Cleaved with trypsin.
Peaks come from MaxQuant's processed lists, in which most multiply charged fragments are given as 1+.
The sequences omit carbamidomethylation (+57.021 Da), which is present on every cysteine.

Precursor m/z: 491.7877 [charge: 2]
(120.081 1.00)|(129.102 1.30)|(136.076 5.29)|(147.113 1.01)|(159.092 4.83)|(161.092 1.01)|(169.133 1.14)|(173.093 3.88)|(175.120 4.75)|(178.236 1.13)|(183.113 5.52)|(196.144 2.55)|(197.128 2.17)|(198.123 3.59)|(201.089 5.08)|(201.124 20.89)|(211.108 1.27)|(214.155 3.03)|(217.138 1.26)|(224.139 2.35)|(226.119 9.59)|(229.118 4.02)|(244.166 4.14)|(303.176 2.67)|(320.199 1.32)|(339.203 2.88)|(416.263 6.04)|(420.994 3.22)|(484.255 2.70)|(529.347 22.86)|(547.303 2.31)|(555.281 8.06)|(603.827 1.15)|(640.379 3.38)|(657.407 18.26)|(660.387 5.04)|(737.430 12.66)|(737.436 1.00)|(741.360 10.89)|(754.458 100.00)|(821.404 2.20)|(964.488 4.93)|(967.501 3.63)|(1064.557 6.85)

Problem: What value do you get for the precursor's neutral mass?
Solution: 981.561 Da, found by subtracting 1.00728 from the m/z and multiplying the difference by 2.

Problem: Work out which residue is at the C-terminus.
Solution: That is arginine (R).

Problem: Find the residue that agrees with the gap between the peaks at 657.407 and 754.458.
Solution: Measured gap 97.051 versus residue mass 97.053: a match to proline (P).

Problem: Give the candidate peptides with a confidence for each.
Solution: EVPQLLQR [99%]

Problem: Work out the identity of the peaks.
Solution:
  754.458 y6
  529.347 y4
  201.124 a2
  657.407 y5
  737.430 y6-NH3
  226.119 internal-PQ
  416.263 y3
  175.120 y1
  229.118 b2
  198.123 internal-PQ-CO
  640.379 y5-NH3
  339.203 internal-PQL
  303.176 y2
  197.128 internal-VP
  211.108 b2-H2O
  169.133 internal-VP-CO

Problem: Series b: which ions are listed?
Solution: b2.

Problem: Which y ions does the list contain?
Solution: y1, y2, y3, y4, y5 and y6.

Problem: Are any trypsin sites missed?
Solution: None.

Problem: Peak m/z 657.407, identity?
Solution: m/z 657.407 is assigned as y5, that is, the last 5 residues (QLLQR), charge 1+.